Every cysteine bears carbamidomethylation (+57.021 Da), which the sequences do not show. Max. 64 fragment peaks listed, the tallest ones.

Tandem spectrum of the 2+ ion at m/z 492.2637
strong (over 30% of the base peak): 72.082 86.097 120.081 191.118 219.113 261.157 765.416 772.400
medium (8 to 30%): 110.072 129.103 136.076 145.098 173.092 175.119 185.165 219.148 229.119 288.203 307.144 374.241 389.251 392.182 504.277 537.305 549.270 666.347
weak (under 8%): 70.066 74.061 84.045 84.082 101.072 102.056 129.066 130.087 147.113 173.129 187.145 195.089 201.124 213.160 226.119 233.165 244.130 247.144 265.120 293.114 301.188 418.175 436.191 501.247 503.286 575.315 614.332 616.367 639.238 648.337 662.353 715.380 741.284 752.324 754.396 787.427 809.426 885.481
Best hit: AFVEYLNK
Conf.: 99%
PTMs: none
Chemical formula: C47H70N10O13
Calculated mass: 982.5124 Da
Explained intensity: 68%
Backbone bonds with an ion: 6 of 7
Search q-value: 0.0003
Neutral mass: 982.513 Da
Order taken from the database: A1-F2
Assignments: imm(V) (72.082), imm(E-H2O) (84.045), imm(K-NH3) (84.082), imm(L/I) (86.097), imm(E) (102.056), imm(F) (120.081), y1-H2O (129.103), y1-NH3 (130.087), imm(Y) (136.076), y1 (147.113), a2 (191.118), internal-VE-CO (201.124), b2 (219.113), internal-FV-CO (219.148), internal-VE (229.119), y2-NH3 (244.130), internal-FV (247.144), y2 (261.157), internal-EY-CO (265.120), internal-EY (293.114), y3 (374.241), internal-VEY (392.182), y4 (537.305), y5-H2O (648.337), y5 (666.347), y6 (765.416)

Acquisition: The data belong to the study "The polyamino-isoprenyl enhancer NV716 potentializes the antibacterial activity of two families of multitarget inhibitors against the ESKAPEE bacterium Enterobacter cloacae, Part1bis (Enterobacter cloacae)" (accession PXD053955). The origin of the sample is Enterobacter cloacae. The sample: strain: ATCC 23355; material: cell lysate; extract: streptavidin enrichment of click-labelled proteins. Enzymatic digestion was performed using trypsin. Analysis was carried out on Q Exactive Plus. Fragment m/z values are singly charged equivalents where a charge could be assigned, and as recorded otherwise.